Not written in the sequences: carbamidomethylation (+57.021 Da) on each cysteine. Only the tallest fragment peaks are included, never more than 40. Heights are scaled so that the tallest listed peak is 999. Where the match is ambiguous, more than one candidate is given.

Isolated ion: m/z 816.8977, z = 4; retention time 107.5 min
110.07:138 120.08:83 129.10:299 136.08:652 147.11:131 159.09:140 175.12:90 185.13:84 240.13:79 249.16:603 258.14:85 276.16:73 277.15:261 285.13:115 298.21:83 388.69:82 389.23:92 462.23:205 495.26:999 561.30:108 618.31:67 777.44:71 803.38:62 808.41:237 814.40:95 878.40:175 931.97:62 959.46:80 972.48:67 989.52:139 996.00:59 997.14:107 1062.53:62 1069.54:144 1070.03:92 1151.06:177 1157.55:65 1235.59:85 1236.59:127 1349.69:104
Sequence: LYLDDSEKPLEENLADNDKECVIVWEK
Probability correct: 0.90
Lower-ranked matches: nothing close
Theoretical neutral mass: 3263.5544 Da
Mass error: +2.2 ppm
Share of listed intensity explained: 48%
Cleavages seen: 8 of 26
Source protein: E3 SUMO-protein ligase RanBP2 (Ranbp2, Q9ERU9)
Measured neutral mass: 3263.562 Da
Peak annotations: 129.10 = y(1)-H2O; 136.08 = imm(Y); 147.11 = y(1); 159.09 = imm(W); 185.13 = int. LA; 249.16 = a(2); 258.14 = y(2)-H2O; 276.16 = y(2); 277.15 = b(2); 462.23 = y(3); 561.30 = y(4); 803.38 = y(13)++; 997.14 = b(25)+++; 1062.53 = y(8); 1151.06 = y(19)++; 1157.55 = b(20)-H2O++

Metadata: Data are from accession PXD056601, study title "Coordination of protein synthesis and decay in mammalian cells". Taxon: Mus musculus. Digestion: trypsin. Note that the data were acquired on Orbitrap Exploris 480 with HCD fragmentation.